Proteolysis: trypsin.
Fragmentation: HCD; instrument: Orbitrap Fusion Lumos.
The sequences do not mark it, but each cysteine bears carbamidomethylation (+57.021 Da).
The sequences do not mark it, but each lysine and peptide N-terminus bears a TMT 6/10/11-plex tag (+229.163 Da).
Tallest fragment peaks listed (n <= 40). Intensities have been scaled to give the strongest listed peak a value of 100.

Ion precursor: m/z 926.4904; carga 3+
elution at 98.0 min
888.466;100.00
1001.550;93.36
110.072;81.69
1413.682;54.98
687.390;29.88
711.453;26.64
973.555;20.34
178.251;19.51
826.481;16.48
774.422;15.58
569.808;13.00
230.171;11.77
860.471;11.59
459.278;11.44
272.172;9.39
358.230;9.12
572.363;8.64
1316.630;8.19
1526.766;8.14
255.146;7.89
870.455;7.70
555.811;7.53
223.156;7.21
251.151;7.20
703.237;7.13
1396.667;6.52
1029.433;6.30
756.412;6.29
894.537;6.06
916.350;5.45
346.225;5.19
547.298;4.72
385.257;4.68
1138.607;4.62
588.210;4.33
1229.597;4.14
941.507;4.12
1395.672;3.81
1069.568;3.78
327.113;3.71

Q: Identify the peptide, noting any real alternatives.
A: QTIDSNLHLIPSCQDDVNILPR
Conf.: confident
Alternative assignments: none in contention

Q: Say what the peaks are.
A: 272.172 (y2), 385.257 (y3), 711.453 (y6), 826.481 (y7), 941.507 (y8), 1069.568 (y9), 1229.597 (y10), 1316.630 (y11), 1413.682 (y12), 1526.766 (y13), 358.230 (b1), 459.278 (b2), 572.363 (b3), 687.390 (b4), 774.422 (b5), 888.466 (b6), 1001.550 (b7), 1138.607 (b8), 569.808 (b8++), 255.146 (y2-NH3), 1395.672 (y12-H2O), 1396.667 (y12-NH3), 756.412 (b5-H2O), 870.455 (b6-H2O), 860.471 (a6), 973.555 (a7), 223.156 (int LH-CO), 251.151 (int LH), 588.210 (int PSCQD), 703.237 (int PSCQDD), 110.072 (immonium H), 230.171 (cleaved tag)

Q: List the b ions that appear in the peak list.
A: b1, b2, b3, b4, b5, b6, b7 and b8.

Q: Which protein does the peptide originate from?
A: histidine kinase (Dhaf_0916, B8FY92), residues 58 to 79.

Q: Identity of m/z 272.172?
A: The m/z 272.172 peak is y2, meaning the last 2 residues (PR), charge 1+.

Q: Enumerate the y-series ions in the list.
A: y2, y3, y6, y7, y8, y9, y10, y11, y12 and y13.